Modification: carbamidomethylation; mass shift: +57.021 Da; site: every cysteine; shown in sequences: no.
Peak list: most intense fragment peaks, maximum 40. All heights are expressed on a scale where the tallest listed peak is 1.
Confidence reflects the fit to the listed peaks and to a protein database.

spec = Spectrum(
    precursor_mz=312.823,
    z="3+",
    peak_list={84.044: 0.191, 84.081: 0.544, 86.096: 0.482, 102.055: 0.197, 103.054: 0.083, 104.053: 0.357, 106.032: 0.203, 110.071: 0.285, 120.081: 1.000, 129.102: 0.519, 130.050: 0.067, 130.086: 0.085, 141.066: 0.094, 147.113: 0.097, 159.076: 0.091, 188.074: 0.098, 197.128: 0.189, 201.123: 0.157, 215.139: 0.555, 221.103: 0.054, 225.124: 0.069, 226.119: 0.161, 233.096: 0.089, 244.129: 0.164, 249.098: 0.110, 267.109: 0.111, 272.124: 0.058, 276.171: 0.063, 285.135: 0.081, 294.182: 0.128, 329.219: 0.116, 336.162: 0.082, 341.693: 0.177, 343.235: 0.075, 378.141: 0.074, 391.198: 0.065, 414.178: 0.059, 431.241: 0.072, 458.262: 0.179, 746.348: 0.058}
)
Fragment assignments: 84.081 imm. K-NH3, 110.071 imm. H, 120.081 imm. F, 226.119 b2-H2O, 244.129 b2, 285.135 y2-H2O, 391.198 b3, 431.241 y3
Top candidate: KN(deam)FDKHF (prob. 0.98)
Intensity explained: 32%

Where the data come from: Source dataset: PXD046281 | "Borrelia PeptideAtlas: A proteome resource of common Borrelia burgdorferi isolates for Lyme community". Sample from Borreliella burgdorferi. Experimental condition: run type: fraction series; strain: B31-5A4; extract: total proteome, high pH reversed-phase fractionation; fraction: fraction 12.